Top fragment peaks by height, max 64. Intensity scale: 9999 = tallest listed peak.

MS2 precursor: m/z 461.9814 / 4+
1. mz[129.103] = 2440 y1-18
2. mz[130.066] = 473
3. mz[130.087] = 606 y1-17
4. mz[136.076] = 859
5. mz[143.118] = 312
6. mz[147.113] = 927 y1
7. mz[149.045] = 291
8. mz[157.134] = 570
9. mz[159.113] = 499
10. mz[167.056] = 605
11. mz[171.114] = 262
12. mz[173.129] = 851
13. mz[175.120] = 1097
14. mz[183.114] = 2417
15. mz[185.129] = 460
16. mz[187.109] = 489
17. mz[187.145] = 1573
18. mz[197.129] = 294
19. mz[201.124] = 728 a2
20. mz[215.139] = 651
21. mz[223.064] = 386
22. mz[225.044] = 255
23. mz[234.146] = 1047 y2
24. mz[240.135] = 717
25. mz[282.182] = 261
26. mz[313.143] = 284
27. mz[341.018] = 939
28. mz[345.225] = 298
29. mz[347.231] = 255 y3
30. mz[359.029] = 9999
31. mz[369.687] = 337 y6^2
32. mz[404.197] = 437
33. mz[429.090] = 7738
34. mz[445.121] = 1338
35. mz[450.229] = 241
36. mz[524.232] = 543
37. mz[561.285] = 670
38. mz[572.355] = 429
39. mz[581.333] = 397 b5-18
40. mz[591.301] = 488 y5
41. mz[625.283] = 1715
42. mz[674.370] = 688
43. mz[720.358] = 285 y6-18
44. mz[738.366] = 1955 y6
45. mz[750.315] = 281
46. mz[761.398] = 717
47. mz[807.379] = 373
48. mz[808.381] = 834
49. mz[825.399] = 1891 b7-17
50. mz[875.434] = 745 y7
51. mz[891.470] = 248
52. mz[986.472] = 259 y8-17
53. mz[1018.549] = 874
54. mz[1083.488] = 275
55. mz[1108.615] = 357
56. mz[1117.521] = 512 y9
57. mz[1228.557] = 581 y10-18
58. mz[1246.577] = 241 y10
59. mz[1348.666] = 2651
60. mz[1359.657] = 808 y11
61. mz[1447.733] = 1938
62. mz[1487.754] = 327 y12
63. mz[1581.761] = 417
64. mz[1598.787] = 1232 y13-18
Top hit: EVEKLENQHFDEISK
Estimated confidence: 99%
Formula: C80H125N21O29
Monoisotopic mass: 1843.8952 Da
Intensity explained: 25%
Backbone bonds with an ion: 10 of 14
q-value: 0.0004
Residues whose order the peaks leave open: E1-E3, N7-Q8, D11-E12

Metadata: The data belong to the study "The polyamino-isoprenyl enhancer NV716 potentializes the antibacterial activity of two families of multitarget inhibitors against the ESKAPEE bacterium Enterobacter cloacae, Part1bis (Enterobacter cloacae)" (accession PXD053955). The sample derives from Enterobacter cloacae. Sample details: strain: ATCC 23355; material: cell lysate; extract: streptavidin enrichment of click-labelled proteins. Proteolytic enzyme: trypsin. Data acquired on Q Exactive Plus. Note that fragments of known charge are reported as if singly charged.